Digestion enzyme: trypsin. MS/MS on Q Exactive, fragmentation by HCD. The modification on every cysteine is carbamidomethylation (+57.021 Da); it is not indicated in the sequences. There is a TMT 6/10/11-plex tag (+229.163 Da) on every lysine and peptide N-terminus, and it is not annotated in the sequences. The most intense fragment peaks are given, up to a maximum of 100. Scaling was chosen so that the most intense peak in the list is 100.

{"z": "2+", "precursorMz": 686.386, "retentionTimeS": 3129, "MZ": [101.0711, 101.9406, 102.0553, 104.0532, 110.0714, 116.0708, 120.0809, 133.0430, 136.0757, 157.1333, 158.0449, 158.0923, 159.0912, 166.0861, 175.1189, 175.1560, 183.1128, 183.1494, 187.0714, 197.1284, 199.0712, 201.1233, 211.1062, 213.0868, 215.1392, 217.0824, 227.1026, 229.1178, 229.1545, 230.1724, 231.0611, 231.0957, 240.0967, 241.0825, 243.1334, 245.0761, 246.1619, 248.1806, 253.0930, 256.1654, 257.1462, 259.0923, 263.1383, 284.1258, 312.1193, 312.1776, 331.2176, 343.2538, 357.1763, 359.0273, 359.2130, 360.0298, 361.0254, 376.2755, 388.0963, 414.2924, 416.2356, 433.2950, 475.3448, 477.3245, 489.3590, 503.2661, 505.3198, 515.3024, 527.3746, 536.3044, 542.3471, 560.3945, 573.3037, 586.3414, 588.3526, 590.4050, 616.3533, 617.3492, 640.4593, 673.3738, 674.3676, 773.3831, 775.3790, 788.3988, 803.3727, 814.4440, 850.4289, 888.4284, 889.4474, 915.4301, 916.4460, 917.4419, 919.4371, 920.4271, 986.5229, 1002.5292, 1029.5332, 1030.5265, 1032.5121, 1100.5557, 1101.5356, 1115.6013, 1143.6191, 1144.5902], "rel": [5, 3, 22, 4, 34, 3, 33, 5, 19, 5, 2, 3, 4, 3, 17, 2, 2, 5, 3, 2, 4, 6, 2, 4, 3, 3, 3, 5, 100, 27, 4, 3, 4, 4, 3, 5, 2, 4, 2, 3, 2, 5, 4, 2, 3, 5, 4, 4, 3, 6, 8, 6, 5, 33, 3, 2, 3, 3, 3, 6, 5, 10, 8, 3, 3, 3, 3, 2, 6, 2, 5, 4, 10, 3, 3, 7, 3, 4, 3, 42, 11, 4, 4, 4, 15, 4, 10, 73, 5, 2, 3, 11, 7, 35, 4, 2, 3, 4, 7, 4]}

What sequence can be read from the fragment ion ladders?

Precursor m/z 686.386 at 2+ works out to 1370.757 Da neutral mass.

b-ion series, N-terminus onward, starting at 1.007 (a proton):
b1 359.2130: +358.2057 = E with the terminal +229.16
b2 416.2356: +57.0226 = G
b3 503.2661: +87.0305 = S
b4 616.3533: +113.0872 = L/I
b5 673.3738: +57.0205 = G
b6 788.3988: +115.0250 = D
b7 917.4419: +129.0431 = E
b8 1030.5265: +113.0846 = L/I
b9 1143.6191: +113.0926 = L/I
Gap from the last b ion to MH+ - H2O: 210.14 = perhaps L/I + P (order unknown)

Together the steps give EGSLGDELL[210.14], with each open stretch written as its mass. Read L as L or I.

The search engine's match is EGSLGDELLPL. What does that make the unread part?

Gap 210.14 -> PL (210.137)
Its calculated mass is 1370.750 Da, and the precursor gives 1370.757.

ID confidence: almost certain
What each peak is: 229.1545 (y2), 359.2130 (b1), 416.2356 (b2), 503.2661 (b3), 616.3533 (b4), 673.3738 (b5), 788.3988 (b6), 917.4419 (b7), 1030.5265 (b8), 1143.6191 (b9), 331.2176 (a1), 588.3526 (a4), 889.4474 (a7), 1002.5292 (a8), 102.0553 (imm E), 230.1724 (tag ion)